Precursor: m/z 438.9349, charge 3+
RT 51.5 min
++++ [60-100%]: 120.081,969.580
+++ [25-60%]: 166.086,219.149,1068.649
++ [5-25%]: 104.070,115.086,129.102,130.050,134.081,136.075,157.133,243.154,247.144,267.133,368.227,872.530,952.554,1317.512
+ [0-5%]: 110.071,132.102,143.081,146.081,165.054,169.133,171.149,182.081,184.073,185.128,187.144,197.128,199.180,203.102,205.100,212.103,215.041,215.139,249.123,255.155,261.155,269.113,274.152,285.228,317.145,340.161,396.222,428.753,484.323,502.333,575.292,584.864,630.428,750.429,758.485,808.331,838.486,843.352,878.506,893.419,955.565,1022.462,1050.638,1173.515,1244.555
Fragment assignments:
* 132.102 = y1
* 502.333 = y4
* 630.428 = y5
* 758.485 = y6
* 872.530 = y7
* 1068.649 = y9
* 247.144 = b2
* 215.139 = y2-H2O
* 484.323 = y4-H2O
* 243.154 = y4-NH3++
* 1050.638 = y9-H2O
* 219.149 = a2
* 169.133 = VP-CO internal
* 197.128 = VP internal
* 212.103 = PN internal
* 340.161 = PNQ internal
* 120.081 = imm(F)
Sequences that fit:
* FVVPNQKRLTL | 0.99
Formula: C61H103N17O15
Monoisotopic mass: 1313.7820 Da
Error: +0.7 ppm
Share of listed intensity explained: 42%
Backbone bonds with an ion: 6 of 10
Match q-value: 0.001
Protein match: Long-chain-fatty-acid--CoA ligase 4 (ACSL4, O60488)
Residues: 615-625
Species: Homo sapiens
Measured neutral mass: 1313.783 Da
Stretches of unproven order: F1-V2, V3-P4, R8-T10

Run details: Organisms in this study: Homo sapiens and Human immunodeficiency virus 1. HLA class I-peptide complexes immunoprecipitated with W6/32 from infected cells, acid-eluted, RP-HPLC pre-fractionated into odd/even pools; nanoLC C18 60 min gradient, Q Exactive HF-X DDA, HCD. Sample conditions: strain: CD4.221-C*12:02; material: B lymphoblastoid cells; treatment: HIV-1 NL4-3 infection; genotype: virus wild type; time: 3 days post infection; extract: HLA class I peptides (W6/32 immunoprecipitation); fraction: odd fraction pool. Was there a digestion step? No, the peptides were measured without protease treatment.